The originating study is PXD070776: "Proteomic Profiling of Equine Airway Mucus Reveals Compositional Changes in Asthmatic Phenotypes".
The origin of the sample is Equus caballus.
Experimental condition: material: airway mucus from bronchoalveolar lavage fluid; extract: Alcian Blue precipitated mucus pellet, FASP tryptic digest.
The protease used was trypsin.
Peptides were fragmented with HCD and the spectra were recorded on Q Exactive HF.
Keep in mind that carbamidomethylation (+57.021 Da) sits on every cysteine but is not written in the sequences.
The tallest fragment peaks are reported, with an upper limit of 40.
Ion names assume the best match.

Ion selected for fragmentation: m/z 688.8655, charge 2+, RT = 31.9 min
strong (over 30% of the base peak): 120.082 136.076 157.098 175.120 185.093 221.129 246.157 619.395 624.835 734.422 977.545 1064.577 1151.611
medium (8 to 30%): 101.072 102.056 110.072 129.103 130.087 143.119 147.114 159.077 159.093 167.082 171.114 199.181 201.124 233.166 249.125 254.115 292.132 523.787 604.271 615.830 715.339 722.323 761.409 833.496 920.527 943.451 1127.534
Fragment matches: 175.12 [y1 +R], 619.40 [y5], 734.42 [y6 +D], 833.50 [y7 +V], 920.53 [y8 +S], 977.55 [y9 +G], 1064.58 [y10 +S], 1151.61 [y11 +S], 624.84 [y12++ +P], 523.79 [y10-H2O++], 615.83 [y12-H2O++], 101.07 [a2], 157.10 [internal PS-CO], 167.08 [internal PS-H2O], 185.09 [internal PS], 120.08 [immonium F]
Matches:
  GAPSSGSVDAFIIR [99%]
Modifications: none
Molecular formula: C60H97N17O20
Error: +5.0 ppm
Explained intensity: 55%
Bonds covered: 9 of 13
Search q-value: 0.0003
Source protein: Cation-independent mannose-6-phosphate receptor (IGF2R, F6VWA8)
Location: 1005-1018